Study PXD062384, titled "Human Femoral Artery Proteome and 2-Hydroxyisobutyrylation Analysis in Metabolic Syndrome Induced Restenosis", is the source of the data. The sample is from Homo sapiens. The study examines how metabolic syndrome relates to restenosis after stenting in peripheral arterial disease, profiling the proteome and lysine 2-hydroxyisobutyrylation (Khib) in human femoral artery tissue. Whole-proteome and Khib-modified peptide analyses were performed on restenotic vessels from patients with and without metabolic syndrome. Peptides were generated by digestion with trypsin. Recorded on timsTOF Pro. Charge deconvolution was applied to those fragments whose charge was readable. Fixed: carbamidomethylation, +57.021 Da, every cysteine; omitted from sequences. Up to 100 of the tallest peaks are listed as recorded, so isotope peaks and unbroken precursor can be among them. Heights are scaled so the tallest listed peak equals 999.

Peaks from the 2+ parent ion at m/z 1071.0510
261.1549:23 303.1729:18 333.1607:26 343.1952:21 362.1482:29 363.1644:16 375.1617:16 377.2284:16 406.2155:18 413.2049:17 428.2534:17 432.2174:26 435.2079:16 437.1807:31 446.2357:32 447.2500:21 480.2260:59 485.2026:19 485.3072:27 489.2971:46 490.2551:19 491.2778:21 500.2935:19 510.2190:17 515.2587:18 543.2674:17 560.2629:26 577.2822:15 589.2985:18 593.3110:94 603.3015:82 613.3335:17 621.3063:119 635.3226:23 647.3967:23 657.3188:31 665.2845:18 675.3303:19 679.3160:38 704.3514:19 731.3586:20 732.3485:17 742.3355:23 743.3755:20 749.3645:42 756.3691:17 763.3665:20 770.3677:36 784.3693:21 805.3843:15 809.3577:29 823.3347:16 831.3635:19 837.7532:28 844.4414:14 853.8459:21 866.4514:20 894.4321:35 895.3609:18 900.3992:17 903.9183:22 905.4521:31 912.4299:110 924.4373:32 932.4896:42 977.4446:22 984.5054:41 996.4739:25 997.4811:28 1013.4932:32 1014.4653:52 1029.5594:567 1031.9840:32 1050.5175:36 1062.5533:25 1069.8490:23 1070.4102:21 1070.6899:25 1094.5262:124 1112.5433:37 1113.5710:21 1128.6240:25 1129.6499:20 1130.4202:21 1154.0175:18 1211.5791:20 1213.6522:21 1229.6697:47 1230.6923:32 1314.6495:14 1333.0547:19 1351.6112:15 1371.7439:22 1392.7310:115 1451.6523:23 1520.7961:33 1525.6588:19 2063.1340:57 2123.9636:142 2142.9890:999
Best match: ATGMFLQYTVPGTEGVTQLK 90%
Calculated monoisotopic mass: 2140.0874 Da
Matched intensity: 34%
Backbone bonds with an ion: 7 of 19
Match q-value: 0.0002
Measured neutral mass: 2140.087 Da
Order not shown by the fragments: A1-L6, G12-V16, T17-K20
Fragment ions:
343.20  int. TQL
489.30  y4
593.31  a6
603.30  b6-H2O
621.31  b6
731.36  b7-H2O
732.35  b7-NH3
749.36  b7
912.43  b8
932.49  y9
1029.56  y10
1062.55  precursor-NH3++
1094.53  b10-H2O
1112.54  b10
1128.62  y11
1229.67  y12
1392.73  y13
1520.80  y14